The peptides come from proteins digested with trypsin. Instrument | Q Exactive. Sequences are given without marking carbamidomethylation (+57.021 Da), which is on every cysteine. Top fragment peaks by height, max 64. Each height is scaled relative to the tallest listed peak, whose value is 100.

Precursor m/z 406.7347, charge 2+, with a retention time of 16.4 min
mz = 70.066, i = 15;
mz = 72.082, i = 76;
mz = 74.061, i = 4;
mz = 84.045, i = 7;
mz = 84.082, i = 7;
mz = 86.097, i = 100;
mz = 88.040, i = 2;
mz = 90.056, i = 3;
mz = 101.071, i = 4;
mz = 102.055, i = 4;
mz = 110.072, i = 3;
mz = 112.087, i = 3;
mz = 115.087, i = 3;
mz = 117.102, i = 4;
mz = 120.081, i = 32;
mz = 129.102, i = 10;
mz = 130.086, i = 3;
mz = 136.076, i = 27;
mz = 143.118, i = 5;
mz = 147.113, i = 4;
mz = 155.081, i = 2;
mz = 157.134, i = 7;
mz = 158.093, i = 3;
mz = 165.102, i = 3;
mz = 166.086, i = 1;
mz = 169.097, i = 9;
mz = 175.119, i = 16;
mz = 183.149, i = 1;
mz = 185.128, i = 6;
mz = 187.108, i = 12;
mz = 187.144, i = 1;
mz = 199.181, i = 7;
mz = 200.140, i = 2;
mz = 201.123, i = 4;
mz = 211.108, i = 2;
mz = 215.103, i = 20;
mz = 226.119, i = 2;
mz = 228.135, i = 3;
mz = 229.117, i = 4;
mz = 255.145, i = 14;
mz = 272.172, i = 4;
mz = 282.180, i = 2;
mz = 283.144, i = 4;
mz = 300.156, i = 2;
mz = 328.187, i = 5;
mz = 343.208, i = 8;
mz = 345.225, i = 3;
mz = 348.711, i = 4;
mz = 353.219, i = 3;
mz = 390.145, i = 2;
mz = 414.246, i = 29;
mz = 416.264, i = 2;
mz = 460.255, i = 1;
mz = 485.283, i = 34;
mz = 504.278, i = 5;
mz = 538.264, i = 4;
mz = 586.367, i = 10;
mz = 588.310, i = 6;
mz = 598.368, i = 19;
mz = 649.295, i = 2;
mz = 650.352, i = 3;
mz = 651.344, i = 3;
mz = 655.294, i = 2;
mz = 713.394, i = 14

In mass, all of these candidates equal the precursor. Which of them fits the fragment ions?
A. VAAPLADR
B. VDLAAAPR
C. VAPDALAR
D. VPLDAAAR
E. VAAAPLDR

Answer: B, VDLAAAPR.

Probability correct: 99%
Labelled peaks: 175.119 -> y1; 272.172 -> y2; 343.208 -> y3; 414.246 -> y4; 485.283 -> y5; 598.368 -> y6; 713.394 -> y7; 215.103 -> b2; 328.187 -> b3; 158.093 -> y1-NH3; 255.145 -> y2-NH3; 187.108 -> a2; 157.134 -> int(LA-CO); 169.097 -> int(AP); 185.128 -> int(LA); 201.123 -> int(DL-CO); 229.117 -> int(DL); 300.156 -> int(DLA); 70.066 -> immonium P; 72.082 -> immonium V; 86.097 -> immonium L/I; 88.040 -> immonium D; 112.087 -> immonium R-NH3